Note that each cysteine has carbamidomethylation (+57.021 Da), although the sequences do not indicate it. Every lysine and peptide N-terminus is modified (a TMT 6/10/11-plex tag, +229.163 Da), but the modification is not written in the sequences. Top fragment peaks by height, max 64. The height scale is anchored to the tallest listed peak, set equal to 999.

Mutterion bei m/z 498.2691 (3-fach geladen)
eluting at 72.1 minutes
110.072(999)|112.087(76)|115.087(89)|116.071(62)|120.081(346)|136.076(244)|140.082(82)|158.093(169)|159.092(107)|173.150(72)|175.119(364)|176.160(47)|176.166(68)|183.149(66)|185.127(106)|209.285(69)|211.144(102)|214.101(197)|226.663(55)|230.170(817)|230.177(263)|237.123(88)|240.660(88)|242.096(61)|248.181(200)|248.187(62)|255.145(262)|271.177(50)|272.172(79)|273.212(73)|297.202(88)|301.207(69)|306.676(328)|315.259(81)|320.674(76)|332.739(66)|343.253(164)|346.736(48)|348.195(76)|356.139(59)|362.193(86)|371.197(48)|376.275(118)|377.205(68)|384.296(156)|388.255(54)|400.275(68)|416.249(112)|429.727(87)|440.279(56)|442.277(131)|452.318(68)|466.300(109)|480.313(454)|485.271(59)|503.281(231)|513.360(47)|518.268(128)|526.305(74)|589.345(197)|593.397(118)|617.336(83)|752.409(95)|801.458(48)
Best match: WSHTYFGLPR (confidence 99%)
Formula: C69[13C]4H102N17[15N]O16 | Theoretical neutral mass: 1491.7826 Da | Precursor mass error: +1.9 ppm | Backbone bonds with an ion: 8 of 9 | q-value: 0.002 | Measured neutral mass: 1491.785 Da | Order not shown by the fragments: G7-L8
Peaks accounted for: y1 = 175.119 | y2 = 272.172 | y4 = 442.277 | y5 = 589.345 | y6 = 752.409 | b1 = 416.249 | b2 = 503.281 | b3++ = 320.674 | b4++ = 371.197 | y1-NH3 = 158.093 | y2-NH3 = 255.145 | b2-H2O = 485.271 | b4-H2O++ = 362.193 | a1 = 388.255 | int(LP-CO) = 183.149 | int(LP) = 211.144 | immonium H = 110.072 | immonium R-NH3 = 112.087 | immonium F = 120.081 | immonium Y = 136.076 | immonium W = 159.092 | tag ion = 230.170

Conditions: Sample: Homo sapiens. Conditions of this sample: run type: fraction series; material: cells; fraction: 8. For digestion, trypsin was used. The instrument in this experiment was Q Exactive HF; ions were fragmented by HCD.